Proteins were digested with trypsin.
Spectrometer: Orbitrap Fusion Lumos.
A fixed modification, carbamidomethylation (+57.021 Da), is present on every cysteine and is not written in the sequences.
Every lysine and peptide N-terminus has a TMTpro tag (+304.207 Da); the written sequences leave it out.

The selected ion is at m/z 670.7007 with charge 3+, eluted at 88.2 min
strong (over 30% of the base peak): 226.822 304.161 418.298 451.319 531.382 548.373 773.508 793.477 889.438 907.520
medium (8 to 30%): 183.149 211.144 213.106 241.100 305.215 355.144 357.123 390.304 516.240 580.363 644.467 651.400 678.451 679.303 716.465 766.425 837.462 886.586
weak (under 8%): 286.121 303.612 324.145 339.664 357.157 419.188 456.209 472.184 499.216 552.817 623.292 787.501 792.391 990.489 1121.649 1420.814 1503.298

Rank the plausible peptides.
#1 ILFDNLTPLYPN(deam)ER	almost certain, 99%

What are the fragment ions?
  304.161 y2
  531.382 b2
  889.438 y7
  907.520 b5
  418.298 b1
  793.477 b4
  516.240 y4
  305.215 intact tag
  679.303 y5
  678.451 b3
  211.144 PL internal
  183.149 PL-CO internal
  390.304 a1
  419.188 y3
  990.489 y8
  499.216 y4-NH3
  792.391 y6
  1121.649 b7

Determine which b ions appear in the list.
b1, b2, b3, b4, b5 and b7.